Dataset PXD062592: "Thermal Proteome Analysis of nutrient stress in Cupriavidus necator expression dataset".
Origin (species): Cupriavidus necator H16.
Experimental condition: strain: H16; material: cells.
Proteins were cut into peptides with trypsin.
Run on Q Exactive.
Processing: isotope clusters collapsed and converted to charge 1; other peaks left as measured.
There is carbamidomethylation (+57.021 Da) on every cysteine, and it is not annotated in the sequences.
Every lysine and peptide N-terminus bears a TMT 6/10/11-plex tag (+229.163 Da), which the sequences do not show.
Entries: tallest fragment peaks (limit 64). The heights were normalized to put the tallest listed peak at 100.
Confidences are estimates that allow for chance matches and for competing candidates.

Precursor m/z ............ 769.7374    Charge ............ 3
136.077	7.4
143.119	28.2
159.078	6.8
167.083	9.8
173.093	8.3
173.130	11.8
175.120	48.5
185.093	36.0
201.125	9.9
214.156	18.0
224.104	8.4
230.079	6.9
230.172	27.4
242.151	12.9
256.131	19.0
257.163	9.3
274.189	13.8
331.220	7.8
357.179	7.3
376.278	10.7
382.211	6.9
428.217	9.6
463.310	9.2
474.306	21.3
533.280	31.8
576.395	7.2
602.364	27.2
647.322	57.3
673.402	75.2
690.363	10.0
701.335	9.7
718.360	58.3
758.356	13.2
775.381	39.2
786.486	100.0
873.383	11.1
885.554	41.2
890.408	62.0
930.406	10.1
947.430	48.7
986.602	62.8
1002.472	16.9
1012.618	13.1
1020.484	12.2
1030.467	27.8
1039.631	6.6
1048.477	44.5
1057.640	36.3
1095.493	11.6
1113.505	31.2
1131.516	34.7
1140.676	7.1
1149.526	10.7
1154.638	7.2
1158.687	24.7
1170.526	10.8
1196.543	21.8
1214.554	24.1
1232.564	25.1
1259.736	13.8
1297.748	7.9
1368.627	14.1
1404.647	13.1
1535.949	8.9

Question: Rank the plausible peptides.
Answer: TSDNAGDGTTTATVLAQSIVR
Estimated confidence: 99%

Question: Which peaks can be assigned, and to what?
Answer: internal GT (159.078); internal TA (173.093); internal TV-28 (173.130); y1 (175.120); internal TV (201.125); internal DN (230.079); cleaved tag (230.172); y2-17 (257.163); y2 (274.189); b1 (331.220); y4 (474.306); b3 (533.280); y5 (602.364); b4 (647.322); y6 (673.402); a5 (690.363); b5-17 (701.335); b5 (718.360); b6-17 (758.356); b6 (775.381); y7 (786.486); b7-17 (873.383); y8 (885.554); b7 (890.408); b8-17 (930.406); b8 (947.430); y9 (986.602); a9 (1020.484); b9-18 (1030.467); y10-18 (1039.631); b9 (1048.477); y10 (1057.640); b10-18 (1131.516); y11-18 (1140.676); b10 (1149.526); y11 (1158.687); b11-18 (1232.564); y12 (1259.736); b13-18 (1404.647)